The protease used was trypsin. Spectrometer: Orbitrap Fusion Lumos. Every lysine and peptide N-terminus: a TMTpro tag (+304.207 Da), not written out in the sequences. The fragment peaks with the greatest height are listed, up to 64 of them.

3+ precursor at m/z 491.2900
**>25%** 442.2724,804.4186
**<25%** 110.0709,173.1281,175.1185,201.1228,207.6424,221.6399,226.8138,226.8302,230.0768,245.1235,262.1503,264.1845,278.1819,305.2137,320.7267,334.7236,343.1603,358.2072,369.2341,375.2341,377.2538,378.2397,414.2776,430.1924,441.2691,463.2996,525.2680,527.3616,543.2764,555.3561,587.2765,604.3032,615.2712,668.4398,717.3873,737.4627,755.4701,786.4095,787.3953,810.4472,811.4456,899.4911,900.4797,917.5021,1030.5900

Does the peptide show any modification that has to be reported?
Negative.

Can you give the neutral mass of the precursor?
1470.848 Da, calculated as (m/z − 1.00728) × 3.

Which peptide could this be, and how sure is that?
HIISINDLSR (secure, 99%)

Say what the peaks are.
110.07 [imm(H)], 173.13 [int. IS-CO], 175.12 [y1], 201.12 [int. IS], 221.64 [b1(2+)], 230.08 [int. ND], 245.12 [y2-NH3], 262.15 [y2], 278.18 [b2(2+)], 305.21 [intact tag], 334.72 [b3(2+)], 343.16 [int. IND], 358.21 [y3-NH3], 369.23 [b4-H2O(2+)], 375.23 [y3], 378.24 [b4(2+)], 414.28 [a1], 430.19 [int. SIND], 442.27 [b1], 527.36 [a2], 555.36 [b2], 587.28 [y5-NH3], 604.30 [y5], 668.44 [b3], 717.39 [y6], 737.46 [b4-H2O], 755.47 [b4], 786.41 [y7-H2O], 787.40 [y7-NH3], 804.42 [y7], 899.49 [y8-H2O], 900.48 [y8-NH3], 917.50 [y8], 1030.59 [y9]

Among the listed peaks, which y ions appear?
y1, y2, y3, y5, y6, y7, y8 and y9.